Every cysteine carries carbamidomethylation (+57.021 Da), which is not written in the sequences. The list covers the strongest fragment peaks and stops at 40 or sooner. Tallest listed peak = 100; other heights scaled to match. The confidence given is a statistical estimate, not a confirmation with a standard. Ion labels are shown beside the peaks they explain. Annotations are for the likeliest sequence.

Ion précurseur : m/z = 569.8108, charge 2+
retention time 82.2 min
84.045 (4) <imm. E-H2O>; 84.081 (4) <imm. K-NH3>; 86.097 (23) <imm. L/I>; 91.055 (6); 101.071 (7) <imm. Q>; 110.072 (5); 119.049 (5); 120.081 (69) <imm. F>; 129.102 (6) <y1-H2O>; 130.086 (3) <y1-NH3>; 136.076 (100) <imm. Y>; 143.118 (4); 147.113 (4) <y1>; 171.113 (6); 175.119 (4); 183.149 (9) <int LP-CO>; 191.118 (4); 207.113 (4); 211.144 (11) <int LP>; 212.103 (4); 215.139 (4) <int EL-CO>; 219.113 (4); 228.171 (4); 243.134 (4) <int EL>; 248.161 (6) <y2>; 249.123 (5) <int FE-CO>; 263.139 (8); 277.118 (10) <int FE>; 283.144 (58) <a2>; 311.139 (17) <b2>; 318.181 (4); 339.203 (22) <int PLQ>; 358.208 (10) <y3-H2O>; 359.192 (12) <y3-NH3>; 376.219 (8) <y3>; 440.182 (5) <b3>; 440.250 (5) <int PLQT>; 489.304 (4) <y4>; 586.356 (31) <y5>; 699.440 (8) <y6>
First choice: YFELPLQTK (0.99)
Chemical formula: C55H83N11O15 | Calculated mass: 1137.6070 Da | Bonds covered: 7 of 8 | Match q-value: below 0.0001 | Neutral mass: 1137.607 Da

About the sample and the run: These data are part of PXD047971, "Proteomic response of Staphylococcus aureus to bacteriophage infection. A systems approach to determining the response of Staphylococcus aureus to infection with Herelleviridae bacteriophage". The sample was prepared from Staphylococcus aureus. Experimental condition: strain: SA191REV (sequence type 239); material: cells; medium: LB. Enzyme used for proteolysis: trypsin. Source instrument: Q Exactive HF.